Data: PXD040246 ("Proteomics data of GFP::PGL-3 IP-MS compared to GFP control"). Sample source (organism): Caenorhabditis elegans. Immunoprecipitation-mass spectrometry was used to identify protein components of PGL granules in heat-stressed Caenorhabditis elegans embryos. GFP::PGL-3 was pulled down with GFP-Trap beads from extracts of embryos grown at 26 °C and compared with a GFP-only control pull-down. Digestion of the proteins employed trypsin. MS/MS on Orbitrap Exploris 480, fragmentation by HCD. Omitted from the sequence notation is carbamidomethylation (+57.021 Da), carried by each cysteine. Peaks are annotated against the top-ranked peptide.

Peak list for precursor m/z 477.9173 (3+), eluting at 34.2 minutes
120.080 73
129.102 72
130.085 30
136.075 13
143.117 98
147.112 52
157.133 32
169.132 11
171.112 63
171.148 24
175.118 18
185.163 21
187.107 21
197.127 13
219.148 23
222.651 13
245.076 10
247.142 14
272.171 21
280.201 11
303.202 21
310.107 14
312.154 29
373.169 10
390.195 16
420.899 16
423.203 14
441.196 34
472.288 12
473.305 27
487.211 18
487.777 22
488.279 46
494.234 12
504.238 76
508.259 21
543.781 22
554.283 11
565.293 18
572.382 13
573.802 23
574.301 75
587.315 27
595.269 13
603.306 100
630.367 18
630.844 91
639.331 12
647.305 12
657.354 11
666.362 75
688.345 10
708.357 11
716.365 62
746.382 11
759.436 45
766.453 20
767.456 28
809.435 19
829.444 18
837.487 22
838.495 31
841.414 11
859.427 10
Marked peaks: {"120.080": "F immonium", "129.102": "y(1)-18", "130.085": "y(1)-17", "147.112": "y(1)", "312.154": "internal-PVD", "373.169": "y(3)-17", "390.195": "y(3)", "441.196": "internal-PVDE", "472.288": "b(4)", "487.211": "y(4)-17", "504.238": "y(4)", "554.283": "internal-PVDEL", "587.315": "b(5)", "603.306": "y(5)", "829.444": "b(7)"}
Proposed peptide: KFPVDELVNNEK
Confidence: good
Competing matches: n/a
Elemental formula: C64H102N16O21
Calculated monoisotopic mass: 1430.7405 Da
Explained intensity: 31%
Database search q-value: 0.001
Source protein: RING-type domain-containing protein (CELE_R74.8, O45722)
Protein's organism: Caenorhabditis elegans
Order taken from the database: K1-V4, E6-L7, N10-E11